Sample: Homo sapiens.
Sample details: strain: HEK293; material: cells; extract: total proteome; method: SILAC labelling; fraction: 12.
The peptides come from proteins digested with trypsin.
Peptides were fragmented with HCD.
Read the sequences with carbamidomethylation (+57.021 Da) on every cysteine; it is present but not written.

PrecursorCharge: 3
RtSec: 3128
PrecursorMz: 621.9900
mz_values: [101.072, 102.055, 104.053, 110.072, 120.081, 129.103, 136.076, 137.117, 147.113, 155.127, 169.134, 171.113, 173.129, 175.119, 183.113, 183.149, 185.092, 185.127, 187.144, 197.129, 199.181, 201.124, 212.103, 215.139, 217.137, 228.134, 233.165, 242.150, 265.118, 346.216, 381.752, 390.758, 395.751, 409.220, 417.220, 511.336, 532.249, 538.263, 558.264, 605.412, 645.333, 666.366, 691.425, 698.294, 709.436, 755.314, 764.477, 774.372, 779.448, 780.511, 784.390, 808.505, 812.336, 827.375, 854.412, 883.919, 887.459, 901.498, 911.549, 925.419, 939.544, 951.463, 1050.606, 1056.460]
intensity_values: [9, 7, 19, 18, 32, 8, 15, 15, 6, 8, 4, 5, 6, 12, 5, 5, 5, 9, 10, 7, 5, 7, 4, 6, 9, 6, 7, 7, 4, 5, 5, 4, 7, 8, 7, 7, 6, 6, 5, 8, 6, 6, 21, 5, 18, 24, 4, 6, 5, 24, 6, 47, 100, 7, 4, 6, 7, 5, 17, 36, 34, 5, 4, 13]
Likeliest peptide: ARLLGPTVMLGGCEFSR
Assignment confidence: very strong
Modifications: only the fixed ones | Formula: C80H134N24O23S2 | Precursor mass error: -0.7 ppm | Intensity explained: 64% | Neutral mass: 1862.948 Da | Residues whose order the peaks leave open: A1-G5, P6-T7, F15-S16
Peak identities: 102.06 is Imm-E, 104.05 is Imm-M, 120.08 is Imm-F, 171.11 is LG internal, 173.13 is TV-CO internal, 175.12 is y1, 183.11 is TV-H2O internal, 201.12 is TV internal, 228.13 is LGG internal, 346.22 is b7-H2O²⁺, 395.75 is b8-H2O²⁺, 409.22 is y3, 511.34 is b5, 538.26 is y4, 691.43 is b7-H2O, 698.29 is y5, 709.44 is b7, 755.31 is y6, 780.51 is a8, 808.51 is b8, 812.34 is y7, 911.55 is a9, 925.42 is y8, 939.54 is b9, 1056.46 is y9